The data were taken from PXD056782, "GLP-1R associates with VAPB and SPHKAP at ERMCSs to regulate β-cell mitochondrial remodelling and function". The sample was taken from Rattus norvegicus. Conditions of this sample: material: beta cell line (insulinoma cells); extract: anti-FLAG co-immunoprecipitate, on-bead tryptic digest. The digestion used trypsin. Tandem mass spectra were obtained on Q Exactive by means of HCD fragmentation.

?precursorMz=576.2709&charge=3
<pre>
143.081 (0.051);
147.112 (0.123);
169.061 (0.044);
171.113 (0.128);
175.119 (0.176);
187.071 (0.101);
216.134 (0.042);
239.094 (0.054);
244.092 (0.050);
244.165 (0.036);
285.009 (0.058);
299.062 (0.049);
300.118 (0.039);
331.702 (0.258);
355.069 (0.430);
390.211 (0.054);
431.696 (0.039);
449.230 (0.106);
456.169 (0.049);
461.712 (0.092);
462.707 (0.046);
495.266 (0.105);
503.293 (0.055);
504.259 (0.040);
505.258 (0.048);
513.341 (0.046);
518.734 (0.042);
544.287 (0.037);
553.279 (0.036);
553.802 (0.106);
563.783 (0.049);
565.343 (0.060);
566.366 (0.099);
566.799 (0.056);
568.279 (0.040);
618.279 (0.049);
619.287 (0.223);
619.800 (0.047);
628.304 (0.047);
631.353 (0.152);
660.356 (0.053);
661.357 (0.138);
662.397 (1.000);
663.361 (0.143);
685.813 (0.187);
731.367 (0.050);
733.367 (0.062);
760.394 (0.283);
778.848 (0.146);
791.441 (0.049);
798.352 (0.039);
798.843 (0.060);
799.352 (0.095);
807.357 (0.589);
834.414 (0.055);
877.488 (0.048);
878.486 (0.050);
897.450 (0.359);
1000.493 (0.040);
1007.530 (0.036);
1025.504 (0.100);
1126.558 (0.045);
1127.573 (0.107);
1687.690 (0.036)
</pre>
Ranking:
#1 LGGEDETQHEQLNTR: 99%
Modified residues: none
Precursor mass error: -0.5 ppm
Bond coverage: 12 of 14
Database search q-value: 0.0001
Observed mass: 1725.791 Da
Stretches of unproven order: G3-E4, N13-T14
Assigned peaks: 807.357 y14++; 897.450 y7+; 760.394 y6+; 685.813 y11++; 175.119 y1+; 631.353 y5+; 778.848 y13++; 171.113 b2+; 449.230 y7++; 1025.504 y8+; 798.843 y14-NH3++; 503.293 y4+; 390.211 y3+; 244.092 int GGE; 563.783 y9++; 628.304 y10++; 1126.558 y9+; 504.259 y8-H2O++; 798.352 y14-H2O++